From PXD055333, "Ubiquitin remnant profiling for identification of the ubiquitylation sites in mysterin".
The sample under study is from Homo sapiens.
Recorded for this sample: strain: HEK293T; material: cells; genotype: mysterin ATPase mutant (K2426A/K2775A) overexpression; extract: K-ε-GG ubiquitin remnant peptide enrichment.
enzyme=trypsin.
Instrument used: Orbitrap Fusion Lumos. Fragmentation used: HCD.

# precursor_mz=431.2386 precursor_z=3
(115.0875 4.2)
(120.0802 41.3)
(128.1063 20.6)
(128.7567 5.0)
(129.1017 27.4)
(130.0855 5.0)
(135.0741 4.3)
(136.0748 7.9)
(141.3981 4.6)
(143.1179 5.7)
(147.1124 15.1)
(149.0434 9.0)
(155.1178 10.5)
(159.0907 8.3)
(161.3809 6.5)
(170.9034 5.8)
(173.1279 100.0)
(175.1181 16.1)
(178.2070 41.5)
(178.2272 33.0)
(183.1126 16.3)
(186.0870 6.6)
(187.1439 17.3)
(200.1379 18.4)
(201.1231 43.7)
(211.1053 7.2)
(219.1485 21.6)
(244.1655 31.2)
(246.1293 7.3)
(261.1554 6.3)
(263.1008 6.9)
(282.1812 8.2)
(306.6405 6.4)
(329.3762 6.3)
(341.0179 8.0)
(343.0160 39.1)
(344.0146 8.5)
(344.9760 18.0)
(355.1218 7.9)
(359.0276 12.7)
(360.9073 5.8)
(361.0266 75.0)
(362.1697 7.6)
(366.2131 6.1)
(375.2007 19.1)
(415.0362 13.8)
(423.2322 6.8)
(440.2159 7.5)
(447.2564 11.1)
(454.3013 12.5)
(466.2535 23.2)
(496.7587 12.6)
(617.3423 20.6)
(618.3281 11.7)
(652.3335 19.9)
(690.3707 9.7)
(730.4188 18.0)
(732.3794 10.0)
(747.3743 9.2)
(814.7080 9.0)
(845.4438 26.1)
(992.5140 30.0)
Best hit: VTVFDLK[GG]NNK (99%)
Share of listed intensity explained: 40%; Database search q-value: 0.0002; Source protein: Periodic tryptophan protein 2 homolog (PWP2, Q15269); Species: Homo sapiens; Precursor neutral mass: 1290.694 Da
Annotated peaks: imm(F) 120.0802, y1-H2O 129.1017, y1-NH3 130.0855, y1 147.1124, a2 173.1279, b2-H2O 183.1126, b2 201.1231, y2 261.1554, b3-H2O 282.1812, internal-VFD 362.1697, y3 375.2007, y6++ 423.2322, b4 447.2564, y7++ 496.7587, y4 617.3423, y5 730.4188, y6 845.4438, y7 992.5140